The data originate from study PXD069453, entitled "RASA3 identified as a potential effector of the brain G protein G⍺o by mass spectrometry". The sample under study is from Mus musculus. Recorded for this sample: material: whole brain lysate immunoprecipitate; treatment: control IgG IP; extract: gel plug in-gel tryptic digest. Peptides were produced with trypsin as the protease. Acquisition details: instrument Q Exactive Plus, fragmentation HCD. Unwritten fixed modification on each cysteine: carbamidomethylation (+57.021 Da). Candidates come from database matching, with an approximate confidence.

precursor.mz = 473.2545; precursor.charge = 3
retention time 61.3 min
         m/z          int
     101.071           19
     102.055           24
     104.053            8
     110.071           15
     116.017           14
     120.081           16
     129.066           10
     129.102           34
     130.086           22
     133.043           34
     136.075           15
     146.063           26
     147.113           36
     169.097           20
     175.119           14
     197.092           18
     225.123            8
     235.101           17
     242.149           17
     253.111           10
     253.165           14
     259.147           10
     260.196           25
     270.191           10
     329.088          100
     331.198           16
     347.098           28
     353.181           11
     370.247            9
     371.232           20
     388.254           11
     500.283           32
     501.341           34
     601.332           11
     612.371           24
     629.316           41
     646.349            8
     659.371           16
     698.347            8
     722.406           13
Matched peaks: 147.113 y1; 260.196 y2; 388.254 y3; 501.341 y4; 270.191 b2; 500.283 b4; 629.316 b5; 129.102 y1-H2O; 130.086 y1-NH3; 370.247 y3-H2O; 371.232 y3-NH3; 612.371 y5-NH3; 253.165 b2-NH3; 601.332 a5; 101.071 Q immonium; 102.055 E immonium; 133.043 C(cam) immonium
Peptide matches:
1. LRTEECQLQLK - 99%
Matched intensity: 49%
Bonds covered: 7 of 10
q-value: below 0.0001
From protein: Protein phosphatase 1 regulatory subunit 21 (Ppp1r21, Q3TDD9)
Residues: 195-205
Organism: Mus musculus
Order not fixed by the main ion series: L1-R2, T3-E4, C6-Q7